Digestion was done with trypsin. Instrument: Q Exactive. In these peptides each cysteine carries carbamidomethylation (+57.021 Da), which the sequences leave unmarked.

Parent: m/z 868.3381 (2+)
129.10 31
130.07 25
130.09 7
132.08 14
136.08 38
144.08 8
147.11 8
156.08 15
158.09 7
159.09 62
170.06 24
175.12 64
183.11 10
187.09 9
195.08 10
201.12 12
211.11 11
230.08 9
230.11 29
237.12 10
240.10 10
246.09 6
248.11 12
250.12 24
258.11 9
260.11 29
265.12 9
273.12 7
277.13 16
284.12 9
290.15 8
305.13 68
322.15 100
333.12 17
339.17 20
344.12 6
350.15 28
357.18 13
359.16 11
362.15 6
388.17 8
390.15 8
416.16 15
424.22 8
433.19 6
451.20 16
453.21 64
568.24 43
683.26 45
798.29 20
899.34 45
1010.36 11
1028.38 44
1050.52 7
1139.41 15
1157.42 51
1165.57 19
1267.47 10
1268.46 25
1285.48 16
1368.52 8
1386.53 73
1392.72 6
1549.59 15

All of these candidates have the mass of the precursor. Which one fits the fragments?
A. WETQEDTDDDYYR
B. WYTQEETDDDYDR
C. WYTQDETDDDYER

Answer: B (WYTQEETDDDYDR). Tally of matched b and y ions: 2 for A, 14 for B and 7 for C.

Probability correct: 99%
What each peak is: imm. Y 136.08 | y1-NH3 158.09 | imm. W 159.09 | y1 175.12 | internal TQ 230.11 | internal YT-CO 237.12 | internal QE-H2O 240.10 | internal QE 258.11 | internal YT 265.12 | y2-NH3 273.12 | y2 290.15 | a2 322.15 | b2 350.15 | internal TQE 359.16 | b3-H2O 433.19 | b3 451.20 | y3 453.21 | y4 568.24 | y5 683.26 | y6 798.29 | y7 899.34 | y8-H2O 1010.36 | y8 1028.38 | y9-H2O 1139.41 | y9 1157.42 | y10-H2O 1267.47 | y10-NH3 1268.46 | y10 1285.48 | y11-H2O 1368.52 | y11 1386.53 | y12 1549.59